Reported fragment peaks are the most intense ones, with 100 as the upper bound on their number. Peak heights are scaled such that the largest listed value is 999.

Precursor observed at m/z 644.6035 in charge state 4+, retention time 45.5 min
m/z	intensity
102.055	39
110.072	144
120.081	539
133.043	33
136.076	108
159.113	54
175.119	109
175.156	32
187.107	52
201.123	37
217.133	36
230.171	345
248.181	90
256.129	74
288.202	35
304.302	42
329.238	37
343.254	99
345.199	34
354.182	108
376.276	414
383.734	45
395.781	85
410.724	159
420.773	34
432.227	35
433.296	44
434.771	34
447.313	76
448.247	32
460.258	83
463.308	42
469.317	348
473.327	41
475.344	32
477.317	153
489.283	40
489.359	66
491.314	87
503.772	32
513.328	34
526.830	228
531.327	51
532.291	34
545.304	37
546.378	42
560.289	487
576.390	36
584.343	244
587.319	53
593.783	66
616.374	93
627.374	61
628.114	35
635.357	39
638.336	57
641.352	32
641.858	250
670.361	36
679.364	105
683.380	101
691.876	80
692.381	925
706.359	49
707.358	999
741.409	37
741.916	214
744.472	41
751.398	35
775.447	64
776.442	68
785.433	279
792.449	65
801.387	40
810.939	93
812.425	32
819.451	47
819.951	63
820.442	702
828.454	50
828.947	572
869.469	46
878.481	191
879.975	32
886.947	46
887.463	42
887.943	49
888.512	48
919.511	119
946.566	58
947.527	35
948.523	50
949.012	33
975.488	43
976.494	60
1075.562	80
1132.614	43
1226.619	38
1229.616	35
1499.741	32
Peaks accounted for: 120.081 -> imm. F | 159.113 -> VS-CO internal | 187.107 -> VS internal | 201.123 -> VT internal | 230.171 -> whole tag | 345.199 -> b1 | 376.276 -> y1 | 395.781 -> y3²⁺ | 432.227 -> b2 | 469.317 -> y4²⁺ | 526.830 -> y5²⁺ | 532.291 -> a3 | 560.289 -> b3 | 584.343 -> y6²⁺ | 641.858 -> y7²⁺ | 679.364 -> a4 | 683.380 -> y8-H2O²⁺ | 692.381 -> y8²⁺ | 707.358 -> b4 | 741.916 -> y9²⁺ | 785.433 -> y10²⁺ | 792.449 -> a5 | 820.442 -> b5 | 828.947 -> y11²⁺ | 869.469 -> y12-H2O²⁺ | 878.481 -> y12²⁺ | 919.511 -> b6 | 1075.562 -> b8-H2O
Ranked matches:
#1 [TMT6plex]-DSQFLVSSVTDDDFGK[TMT6plex]K[TMT6plex] | 99%
Mods: a TMT 6/10/11-plex tag on the N-terminus, a TMT 6/10/11-plex tag on K16 and a TMT 6/10/11-plex tag on K17
Molecular formula: C106[13C]12H186N23[15N]3O37
Calculated monoisotopic mass: 2574.3786 Da
Error: +2.4 ppm
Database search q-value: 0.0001
From protein: Nuclear transcription factor, X-box binding-like 1 (Nfxl1, F1LNF3)
Residues: 202-218
Neutral mass: 2574.385 Da
Residues the ladder does not order: G15-K16

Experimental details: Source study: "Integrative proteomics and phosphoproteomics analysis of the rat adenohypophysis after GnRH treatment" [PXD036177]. The analysed material came from Rattus norvegicus. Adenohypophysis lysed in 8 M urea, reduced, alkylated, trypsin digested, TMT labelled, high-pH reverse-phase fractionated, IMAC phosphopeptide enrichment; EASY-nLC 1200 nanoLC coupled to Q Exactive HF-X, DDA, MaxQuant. Experimental condition: material: adenohypophysis; multiplexed conditions: negative control and GnRH (gonadorelin) treated. The proteins had been digested by trypsin. Fragmentation = HCD.